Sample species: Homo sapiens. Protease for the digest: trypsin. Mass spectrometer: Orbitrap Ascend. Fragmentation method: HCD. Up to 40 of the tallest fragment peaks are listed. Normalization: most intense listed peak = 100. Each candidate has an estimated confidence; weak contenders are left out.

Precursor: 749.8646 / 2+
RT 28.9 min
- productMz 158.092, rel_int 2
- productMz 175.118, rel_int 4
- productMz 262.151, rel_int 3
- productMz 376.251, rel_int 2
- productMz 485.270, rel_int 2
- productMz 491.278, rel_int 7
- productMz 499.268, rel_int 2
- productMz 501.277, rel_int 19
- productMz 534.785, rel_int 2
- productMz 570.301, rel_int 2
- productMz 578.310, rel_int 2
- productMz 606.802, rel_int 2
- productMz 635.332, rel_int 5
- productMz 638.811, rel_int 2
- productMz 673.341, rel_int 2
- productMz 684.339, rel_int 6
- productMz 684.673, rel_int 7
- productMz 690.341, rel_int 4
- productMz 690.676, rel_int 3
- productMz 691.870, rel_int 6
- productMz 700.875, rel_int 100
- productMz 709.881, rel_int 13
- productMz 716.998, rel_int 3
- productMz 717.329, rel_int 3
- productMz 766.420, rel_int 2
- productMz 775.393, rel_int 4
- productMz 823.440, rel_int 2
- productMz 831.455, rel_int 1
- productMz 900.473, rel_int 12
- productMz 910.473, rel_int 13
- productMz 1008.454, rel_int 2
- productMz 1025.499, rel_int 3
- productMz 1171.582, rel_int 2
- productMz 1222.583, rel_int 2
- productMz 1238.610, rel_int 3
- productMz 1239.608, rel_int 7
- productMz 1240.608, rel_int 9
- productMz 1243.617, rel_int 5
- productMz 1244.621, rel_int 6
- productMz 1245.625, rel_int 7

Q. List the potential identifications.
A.
#1 [+304.2071]-ADSGPVS[+79.9663]PAASR 0.99

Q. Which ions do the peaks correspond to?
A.
700.88	precursor-H3PO4²⁺
501.28	y5
910.47	y10-H3PO4
900.47	b7-H3PO4
491.28	b2
635.33	b4
175.12	y1
1025.50	y11-H3PO4
262.15	y2
823.44	y9-H3PO4
376.25	b1
570.30	y6-H3PO4
766.42	y8-H3PO4
1008.45	y10
158.09	y1-NH3
578.31	b3
831.46	b6

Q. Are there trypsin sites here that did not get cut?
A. Count: 0.